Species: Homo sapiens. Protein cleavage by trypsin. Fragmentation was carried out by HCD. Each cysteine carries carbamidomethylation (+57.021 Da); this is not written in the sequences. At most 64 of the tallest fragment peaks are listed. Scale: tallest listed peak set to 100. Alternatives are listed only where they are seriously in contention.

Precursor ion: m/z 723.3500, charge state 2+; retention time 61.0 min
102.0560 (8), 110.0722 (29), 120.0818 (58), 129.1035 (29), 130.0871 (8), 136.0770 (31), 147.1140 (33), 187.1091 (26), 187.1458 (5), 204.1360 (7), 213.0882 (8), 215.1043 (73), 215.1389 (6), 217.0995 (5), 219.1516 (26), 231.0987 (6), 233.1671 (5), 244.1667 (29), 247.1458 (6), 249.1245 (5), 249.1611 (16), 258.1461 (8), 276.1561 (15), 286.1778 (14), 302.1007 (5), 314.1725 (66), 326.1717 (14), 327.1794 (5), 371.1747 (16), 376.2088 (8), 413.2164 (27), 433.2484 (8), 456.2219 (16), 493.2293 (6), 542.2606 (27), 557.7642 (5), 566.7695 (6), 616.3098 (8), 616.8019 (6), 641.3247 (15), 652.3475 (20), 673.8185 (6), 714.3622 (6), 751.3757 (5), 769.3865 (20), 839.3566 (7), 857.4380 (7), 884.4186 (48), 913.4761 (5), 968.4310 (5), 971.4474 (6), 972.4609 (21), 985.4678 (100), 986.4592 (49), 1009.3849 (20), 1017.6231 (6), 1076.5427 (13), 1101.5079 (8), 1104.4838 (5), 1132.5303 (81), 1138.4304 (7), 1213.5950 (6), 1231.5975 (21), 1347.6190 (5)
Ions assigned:
m/z 147.1140: y1 +K
m/z 276.1561: y2 +E
m/z 413.2164: y3 +H
m/z 542.2606: y4 +E
m/z 641.3247: y5 +V
m/z 769.3865: y6 +Q
m/z 884.4186: y7 +D
m/z 985.4678: y8 +T
m/z 493.2293: y8^2
m/z 1132.5303: y9 +F
m/z 566.7695: y9^2
m/z 1231.5975: y10 +V
m/z 616.3098: y10^2
m/z 673.8185: y11^2 +D
m/z 215.1043: b2 +VD
m/z 314.1725: b3 +V
m/z 129.1035: y1-18
m/z 130.0871: y1-17
m/z 258.1461: y2-18
m/z 751.3757: y6-18
m/z 968.4310: y8-17
m/z 557.7642: y9-18^2
m/z 1213.5950: y10-18
m/z 187.1091: a2
m/z 286.1778: a3
m/z 219.1516: internal VF-28
m/z 247.1458: internal VF
m/z 249.1245: internal FT
m/z 102.0560: imm. E
m/z 110.0722: imm. H
m/z 120.0818: imm. F
Proposed sequence: VDVFTDQVEHEK
ID confidence: high, 90%
Modifications: none
Chemical formula: C63H96N16O23
Monoisotopic mass: 1444.6834 Da
Matched intensity: 67%
Protein: E3 ubiquitin-protein ligase TRIM31 (TRIM31, Q9BZY9)
Position in protein: 167-178
Taxon: Homo sapiens
Precursor neutral mass: 1444.685 Da